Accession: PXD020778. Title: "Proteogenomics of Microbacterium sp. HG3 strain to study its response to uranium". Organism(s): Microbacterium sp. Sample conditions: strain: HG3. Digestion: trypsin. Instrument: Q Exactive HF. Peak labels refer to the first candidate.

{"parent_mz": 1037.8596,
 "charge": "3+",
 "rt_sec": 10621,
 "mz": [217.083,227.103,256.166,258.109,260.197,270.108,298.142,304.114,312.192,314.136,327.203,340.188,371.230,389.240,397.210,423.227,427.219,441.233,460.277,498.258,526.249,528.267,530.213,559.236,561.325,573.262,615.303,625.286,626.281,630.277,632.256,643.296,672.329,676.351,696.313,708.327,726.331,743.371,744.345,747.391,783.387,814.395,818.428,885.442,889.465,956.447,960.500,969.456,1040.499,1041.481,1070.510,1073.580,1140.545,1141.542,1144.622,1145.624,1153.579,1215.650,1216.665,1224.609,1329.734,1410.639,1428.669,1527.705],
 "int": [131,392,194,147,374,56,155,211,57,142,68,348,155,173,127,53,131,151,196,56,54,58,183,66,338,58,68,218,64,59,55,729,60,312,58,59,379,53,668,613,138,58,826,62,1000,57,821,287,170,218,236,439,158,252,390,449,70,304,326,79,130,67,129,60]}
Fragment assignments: 260.197 is y2 | 389.240 is y3 | 460.277 is y4 | 561.325 is y5 | 676.351 is y6 | 747.391 is y7 | 818.428 is y8 | 889.465 is y9 | 960.500 is y10 | 1073.580 is y11 | 1144.622 is y12 | 1215.650 is y13 | 217.083 is b2 | 304.114 is b3 | 530.213 is b5 | 643.296 is b6 | 744.345 is b7 | 1041.481 is b10 | 1140.545 is b11 | 371.230 is y3-H2O | 625.286 is b6-H2O | 726.331 is b7-H2O | 615.303 is a6 | 227.103 is internal PE | 256.166 is internal ALA | 258.109 is internal ADA | 298.142 is internal PEA | 312.192 is internal ITP | 314.136 is internal ESP | 327.203 is internal ALAA | 340.188 is internal PEI | 397.210 is internal PEAV | 427.219 is internal SPEI | 441.233 is internal PEIT | 526.249 is internal PEAVE | 1145.624 is y12+i
Possible identities:
1. SESPEITPEAVESAVADALAAIAAAADTAELK (0.99)
PTMs: none | Calculated mass: 3110.5507 Da | Cleavages seen: 19 of 31 | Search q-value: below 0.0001 | Order taken from the database: S1-E2, P4-E5, P8-A10, E12-L19, L31-K32